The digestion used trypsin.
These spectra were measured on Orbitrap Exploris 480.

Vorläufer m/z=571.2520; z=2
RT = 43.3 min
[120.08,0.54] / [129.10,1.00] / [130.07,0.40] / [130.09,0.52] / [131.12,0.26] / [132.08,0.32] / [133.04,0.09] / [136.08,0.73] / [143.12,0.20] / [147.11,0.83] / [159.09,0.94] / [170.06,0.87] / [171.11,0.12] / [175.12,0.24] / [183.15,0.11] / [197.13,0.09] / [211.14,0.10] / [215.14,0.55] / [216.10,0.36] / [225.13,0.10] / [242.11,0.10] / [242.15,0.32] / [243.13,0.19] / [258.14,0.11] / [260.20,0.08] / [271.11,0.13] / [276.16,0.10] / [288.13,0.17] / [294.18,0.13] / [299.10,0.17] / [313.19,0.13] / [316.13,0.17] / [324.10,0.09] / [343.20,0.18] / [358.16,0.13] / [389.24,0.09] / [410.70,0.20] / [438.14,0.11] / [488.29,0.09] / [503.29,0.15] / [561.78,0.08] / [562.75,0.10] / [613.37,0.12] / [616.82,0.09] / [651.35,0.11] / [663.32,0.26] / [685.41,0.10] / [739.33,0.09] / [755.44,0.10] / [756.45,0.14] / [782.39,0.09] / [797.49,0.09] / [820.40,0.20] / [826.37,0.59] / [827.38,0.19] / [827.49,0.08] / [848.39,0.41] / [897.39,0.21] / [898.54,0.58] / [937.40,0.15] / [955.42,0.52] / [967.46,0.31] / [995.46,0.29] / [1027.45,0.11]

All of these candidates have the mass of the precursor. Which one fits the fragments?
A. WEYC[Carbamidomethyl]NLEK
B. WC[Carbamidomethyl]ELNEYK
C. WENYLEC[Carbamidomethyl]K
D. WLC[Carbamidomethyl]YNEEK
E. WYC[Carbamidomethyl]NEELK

Answer: A
b and y ions that find a matching peak: 8 for A, 2 for B, 4 for C, 3 for D and 4 for E.

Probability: 99%
What each peak is:
y1 147.11
y2 276.16
y3 389.24
y4 503.29
y5 663.32
y6 826.37
y7 955.42
b2 316.13
y1-H2O 129.10
y1-NH3 130.09
y2-H2O 258.14
y7-H2O 937.40
a2 288.13
C(cam) immonium 133.04
Y immonium 136.08
W immonium 159.09